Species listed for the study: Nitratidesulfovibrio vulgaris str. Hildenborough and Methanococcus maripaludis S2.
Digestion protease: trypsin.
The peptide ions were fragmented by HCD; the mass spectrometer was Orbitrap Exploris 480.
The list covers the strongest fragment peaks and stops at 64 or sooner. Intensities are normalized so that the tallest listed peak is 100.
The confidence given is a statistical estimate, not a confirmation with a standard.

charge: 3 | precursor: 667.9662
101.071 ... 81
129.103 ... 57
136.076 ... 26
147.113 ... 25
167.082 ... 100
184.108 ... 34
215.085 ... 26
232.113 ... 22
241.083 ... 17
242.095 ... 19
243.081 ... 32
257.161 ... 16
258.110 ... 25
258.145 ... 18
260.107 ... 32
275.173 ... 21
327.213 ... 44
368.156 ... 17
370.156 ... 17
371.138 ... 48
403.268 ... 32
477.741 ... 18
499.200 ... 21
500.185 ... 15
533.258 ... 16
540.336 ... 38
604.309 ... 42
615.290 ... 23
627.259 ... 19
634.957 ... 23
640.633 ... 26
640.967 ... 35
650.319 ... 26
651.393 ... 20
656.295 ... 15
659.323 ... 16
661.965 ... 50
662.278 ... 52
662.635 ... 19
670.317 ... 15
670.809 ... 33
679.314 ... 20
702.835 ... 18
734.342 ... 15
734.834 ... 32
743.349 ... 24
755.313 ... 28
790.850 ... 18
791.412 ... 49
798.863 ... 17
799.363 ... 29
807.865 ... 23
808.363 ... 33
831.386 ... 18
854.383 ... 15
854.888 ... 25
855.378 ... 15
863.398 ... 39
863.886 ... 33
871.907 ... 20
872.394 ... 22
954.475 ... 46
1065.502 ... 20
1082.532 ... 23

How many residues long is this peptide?
Its length is 15 residues.

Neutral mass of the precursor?
2000.877 Da. Working: subtract the proton mass 1.00728 from the m/z, then multiply by 3.

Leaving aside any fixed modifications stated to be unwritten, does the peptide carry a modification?
Yes, the peptide bears oxidation on M7.

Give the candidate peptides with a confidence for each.
QMQEQQM(+15.99)QYEMQKQK (very strong)

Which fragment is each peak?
[(101.071, "a1"), (129.103, "y1-H2O"), (661.965, "precursor-H2O+++"), (791.412, "y6"), (371.138, "b3-NH3"), (954.475, "y7"), (670.809, "y10-NH3++"), (808.363, "y12++ M+1"), (734.834, "y11-NH3++"), (260.107, "b2"), (243.081, "b2-NH3"), (403.268, "y3"), (799.363, "y12-NH3++"), (755.313, "b6-H2O"), (136.076, "Imm-Y"), (147.113, "y1"), (258.110, "internal QE"), (743.349, "y11++"), (1082.532, "y8"), (615.290, "y9++"), (807.865, "y12++"), (232.113, "a2"), (275.173, "y2"), (499.200, "b4-H2O"), (1065.502, "y8-NH3"), (871.907, "y13++"), (679.314, "y10++"), (242.095, "b2-H2O"), (627.259, "b5-H2O"), (477.741, "y7++"), (258.145, "y2-NH3"), (798.863, "y12-H2O++"), (370.156, "b3-H2O"), (257.161, "y2-H2O"), (533.258, "y8-NH3++"), (734.342, "y11-H2O++"), (500.185, "b4-NH3"), (670.317, "y10-H2O++")]

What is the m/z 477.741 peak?
m/z 477.741 is identified as y7++, representing the last 7 residues (YEMQKQK), charge 2+.